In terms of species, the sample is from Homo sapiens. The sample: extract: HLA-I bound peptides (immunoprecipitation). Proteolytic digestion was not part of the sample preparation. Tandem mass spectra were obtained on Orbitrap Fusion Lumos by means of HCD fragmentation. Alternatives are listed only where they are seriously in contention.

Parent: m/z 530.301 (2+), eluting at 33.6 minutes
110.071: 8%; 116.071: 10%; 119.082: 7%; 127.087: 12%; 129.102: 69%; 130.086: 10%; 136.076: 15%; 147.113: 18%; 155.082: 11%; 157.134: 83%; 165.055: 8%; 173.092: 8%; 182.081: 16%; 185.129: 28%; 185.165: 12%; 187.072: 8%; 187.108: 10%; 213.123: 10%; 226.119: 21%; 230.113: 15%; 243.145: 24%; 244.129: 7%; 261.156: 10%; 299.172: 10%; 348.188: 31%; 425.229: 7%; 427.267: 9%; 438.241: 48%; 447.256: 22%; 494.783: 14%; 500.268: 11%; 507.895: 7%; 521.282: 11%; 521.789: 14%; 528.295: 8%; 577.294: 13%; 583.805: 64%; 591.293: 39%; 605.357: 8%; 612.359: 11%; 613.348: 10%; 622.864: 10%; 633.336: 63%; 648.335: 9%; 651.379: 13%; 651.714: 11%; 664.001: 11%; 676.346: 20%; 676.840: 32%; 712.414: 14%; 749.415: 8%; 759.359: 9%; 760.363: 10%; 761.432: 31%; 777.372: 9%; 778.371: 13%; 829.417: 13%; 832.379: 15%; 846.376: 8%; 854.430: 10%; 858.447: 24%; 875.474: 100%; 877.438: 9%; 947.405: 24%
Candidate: AINKWVSNK
P(correct): 99%
Other candidates: nothing close
Chemical formula: C48H78N14O13
Calculated monoisotopic mass: 1058.5873 Da
Bonds covered: 8 of 8
Measured neutral mass: 1058.587 Da
Order not fixed by the main ion series: none
Ion assignments: 129.102 y1-H2O+, 130.086 y1-NH3+, 147.113 y1+, 157.134 a2+, 185.129 b2+, 187.108 VS internal, 243.145 y2-H2O+, 244.129 y2-NH3+, 261.156 y2+, 299.172 b3+, 348.188 y3+, 427.267 b4+, 438.241 y7++, 447.256 y4+, 494.783 y8++, 521.789 precursor-NH3++, 528.295 NKWV internal, 613.348 b5+, 633.336 y5+, 712.414 b6+, 761.432 y6+, 858.447 y7-NH3+, 875.474 y7+